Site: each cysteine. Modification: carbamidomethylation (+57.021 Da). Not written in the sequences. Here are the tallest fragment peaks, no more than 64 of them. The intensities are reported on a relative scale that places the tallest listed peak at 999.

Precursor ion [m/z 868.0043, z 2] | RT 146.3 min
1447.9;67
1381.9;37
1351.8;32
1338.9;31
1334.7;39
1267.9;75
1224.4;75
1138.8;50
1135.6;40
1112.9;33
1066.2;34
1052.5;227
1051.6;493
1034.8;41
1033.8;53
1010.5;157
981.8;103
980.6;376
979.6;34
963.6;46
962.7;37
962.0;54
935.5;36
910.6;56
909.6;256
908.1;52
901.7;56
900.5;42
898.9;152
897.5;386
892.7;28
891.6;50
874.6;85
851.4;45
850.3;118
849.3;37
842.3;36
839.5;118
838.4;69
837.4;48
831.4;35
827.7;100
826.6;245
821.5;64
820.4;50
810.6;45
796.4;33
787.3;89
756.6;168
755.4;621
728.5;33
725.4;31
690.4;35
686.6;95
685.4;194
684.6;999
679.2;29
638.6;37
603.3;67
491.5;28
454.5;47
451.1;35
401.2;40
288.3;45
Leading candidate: GPVTLEQLAAAPWILR (very high, 99%)
Modifications: none; Elemental formula: C81H131N21O21; Calculated monoisotopic mass: 1733.9828 Da; Intensity explained: 71%; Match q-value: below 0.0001; From protein: Uncharacterized HTH-type transcriptional regulator YeiE (yeiE, P0ACR6); Protein's organism: Escherichia coli; Precursor neutral mass: 1733.994 Da; Order taken from the database: P2-E6, P12-W13, L15-R16
Fragment ions:
1447.9;67 "b14"
1381.9;37 "unknown"
1351.8;32 "unknown"
1338.9;31 "unknown"
1334.7;39 "b13"
1267.9;75 "unknown"
1224.4;75 "unknown"
1138.8;50 "y10"
1135.6;40 "unknown"
1112.9;33 "unknown"
1066.2;34 "unknown"
1052.5;227 "b11 isotope"
1051.6;493 "b11"
1034.8;41 "unknown"
1033.8;53 "unknown"
1010.5;157 "y9"
981.8;103 "unknown"
980.6;376 "b10"
979.6;34 "unknown"
963.6;46 "b10-17"
962.7;37 "unknown"
962.0;54 "unknown"
935.5;36 "unknown"
910.6;56 "b9 isotope"
909.6;256 "b9"
908.1;52 "unknown"
901.7;56 "unknown"
900.5;42 "unknown"
898.9;152 "unknown"
897.5;386 "y8"
892.7;28 "b9-18 isotope"
891.6;50 "b9-18"
874.6;85 "unknown"
851.4;45 "unknown"
850.3;118 "unknown"
849.3;37 "unknown"
842.3;36 "unknown"
839.5;118 "y15^2+"
838.4;69 "b8"
837.4;48 "unknown"
831.4;35 "unknown"
827.7;100 "y7 isotope"
826.6;245 "y7"
821.5;64 "b8-17"
820.4;50 "b8-18"
810.6;45 "unknown"
796.4;33 "unknown"
787.3;89 "unknown"
756.6;168 "y6 isotope"
755.4;621 "y6"
728.5;33 "unknown"
725.4;31 "b7"
690.4;35 "unknown"
686.6;95 "unknown"
685.4;194 "y5 isotope"
684.6;999 "y5"
679.2;29 "unknown"
638.6;37 "unknown"
603.3;67 "unknown"
491.5;28 "unknown"
454.5;47 "unknown"
451.1;35 "unknown"
401.2;40 "y3"
288.3;45 "y2"

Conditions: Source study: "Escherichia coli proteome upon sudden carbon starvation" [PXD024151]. The sample was obtained from Escherichia coli. Sample conditions: material: cells. The peptides come from proteins digested with trypsin. How were the spectra acquired? On LTQ Orbitrap Elite, using CID. Low-resolution MS/MS; allow 0.5 m/z on fragment masses.